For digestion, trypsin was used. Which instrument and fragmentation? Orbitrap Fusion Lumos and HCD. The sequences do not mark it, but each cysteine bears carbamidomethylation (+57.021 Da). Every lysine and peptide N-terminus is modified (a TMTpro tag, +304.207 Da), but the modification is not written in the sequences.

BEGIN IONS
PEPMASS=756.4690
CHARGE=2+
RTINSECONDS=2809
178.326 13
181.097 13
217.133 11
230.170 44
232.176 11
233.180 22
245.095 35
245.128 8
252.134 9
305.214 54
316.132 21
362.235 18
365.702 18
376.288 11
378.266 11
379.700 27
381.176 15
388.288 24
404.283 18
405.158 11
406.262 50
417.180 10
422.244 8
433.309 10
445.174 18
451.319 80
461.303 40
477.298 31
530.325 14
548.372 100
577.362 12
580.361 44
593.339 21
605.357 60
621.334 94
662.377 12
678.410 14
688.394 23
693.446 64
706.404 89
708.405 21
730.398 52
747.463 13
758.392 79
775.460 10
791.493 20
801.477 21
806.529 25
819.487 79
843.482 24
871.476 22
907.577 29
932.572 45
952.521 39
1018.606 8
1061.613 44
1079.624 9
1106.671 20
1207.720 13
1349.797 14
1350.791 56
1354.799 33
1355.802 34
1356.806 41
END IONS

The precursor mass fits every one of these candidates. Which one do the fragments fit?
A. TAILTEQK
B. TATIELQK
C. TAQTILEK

Choice C, TAQTILEK. The b and y ion matches total 5 for A, 5 for B and 13 for C.

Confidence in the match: 99%
Peak annotations:
mz,ion
305.21,cleaved tag
378.27,a_1
406.26,b_1
433.31,y_1-H2O
451.32,y_1
477.30,b_2
577.36,a_3
580.36,y_2
605.36,b_3
678.41,a_4
688.39,b_4-H2O
693.45,y_3
706.40,b_4
747.46,p-H2O²⁺
791.49,a_5
801.48,b_5-H2O
806.53,y_4
819.49,b_5
907.58,y_5
932.57,b_6
1018.61,y_6-NH3
1061.61,b_7
1106.67,y_7